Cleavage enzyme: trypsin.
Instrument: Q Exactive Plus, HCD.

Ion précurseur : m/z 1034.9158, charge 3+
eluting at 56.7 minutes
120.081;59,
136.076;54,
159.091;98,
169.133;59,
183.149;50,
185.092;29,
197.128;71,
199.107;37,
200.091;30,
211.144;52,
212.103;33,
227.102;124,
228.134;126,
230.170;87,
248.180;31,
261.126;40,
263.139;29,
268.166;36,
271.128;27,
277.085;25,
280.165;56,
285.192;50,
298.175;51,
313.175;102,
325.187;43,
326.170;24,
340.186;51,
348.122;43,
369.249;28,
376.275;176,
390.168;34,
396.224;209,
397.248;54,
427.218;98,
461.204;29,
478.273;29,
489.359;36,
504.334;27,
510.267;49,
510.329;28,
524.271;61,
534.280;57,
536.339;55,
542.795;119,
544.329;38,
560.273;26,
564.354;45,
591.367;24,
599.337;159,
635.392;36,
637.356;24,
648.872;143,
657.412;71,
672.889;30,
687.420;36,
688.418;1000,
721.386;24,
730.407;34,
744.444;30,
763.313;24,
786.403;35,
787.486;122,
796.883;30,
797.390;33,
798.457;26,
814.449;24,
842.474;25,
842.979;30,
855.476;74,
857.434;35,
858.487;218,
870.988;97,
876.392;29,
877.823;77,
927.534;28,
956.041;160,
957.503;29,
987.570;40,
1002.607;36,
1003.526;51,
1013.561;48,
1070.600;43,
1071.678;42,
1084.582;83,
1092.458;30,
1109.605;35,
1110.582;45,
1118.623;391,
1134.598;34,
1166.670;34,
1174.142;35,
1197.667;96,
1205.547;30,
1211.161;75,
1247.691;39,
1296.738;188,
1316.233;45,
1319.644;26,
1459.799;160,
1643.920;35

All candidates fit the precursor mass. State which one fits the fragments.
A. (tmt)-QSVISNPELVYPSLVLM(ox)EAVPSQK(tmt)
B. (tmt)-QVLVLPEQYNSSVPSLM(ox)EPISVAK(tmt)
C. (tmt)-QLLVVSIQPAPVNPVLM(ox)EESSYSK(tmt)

Option A: (tmt)-QSVISNPELVYPSLVLM(ox)EAVPSQK(tmt). b and y ion matches: 17 for A, 1 for B and 2 for C.

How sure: 99%
Peak annotations:
136.076 immonium Y
230.170 tag ion
268.166 int. AVP
280.165 int. PSL-H2O
298.175 int. PSL
340.186 int. PEL
348.122 int. M(ox)EA
376.275 y1
390.168 int. LM(ox)E
461.204 int. LM(ox)EA
504.334 y2
510.329 int. PSLVL
544.329 b3
591.367 y3
657.412 b4
688.418 y4
744.444 b5
787.486 y5
858.487 b6
987.570 y7
1070.600 y8-CH4SO
1084.582 b8
1134.598 y8
1197.667 b9
1247.691 y9
1296.738 b10
1459.799 b11
1643.920 y13